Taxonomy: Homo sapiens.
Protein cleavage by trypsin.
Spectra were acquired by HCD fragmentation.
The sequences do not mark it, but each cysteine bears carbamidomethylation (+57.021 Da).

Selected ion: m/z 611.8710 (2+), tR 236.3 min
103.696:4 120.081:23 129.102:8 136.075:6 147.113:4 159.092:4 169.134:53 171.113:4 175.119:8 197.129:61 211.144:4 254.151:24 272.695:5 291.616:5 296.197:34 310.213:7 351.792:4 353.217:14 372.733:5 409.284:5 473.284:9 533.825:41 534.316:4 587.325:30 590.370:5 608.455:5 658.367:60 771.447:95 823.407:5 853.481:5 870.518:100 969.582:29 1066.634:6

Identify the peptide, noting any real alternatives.
1. (carb)-LPVVLANGQIR, 0.99

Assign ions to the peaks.
129.102: a1+
169.134: internal PV-CO
175.119: y1+
197.129: internal PV
254.151: b2+
296.197: internal PVV
353.217: b3+
409.284: internal PVVL
473.284: y4+
533.825: y10++
587.325: y5+
658.367: y6+
771.447: y7+
853.481: y8-NH3+
870.518: y8+
969.582: y9+
1066.634: y10+

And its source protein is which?
IgGFc-binding protein (FCGBP, Q9Y6R7), residues 1338 to 1348.

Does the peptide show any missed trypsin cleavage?
No site was missed.

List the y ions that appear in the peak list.
y1, y4, y5, y6, y7, y8, y9 and y10.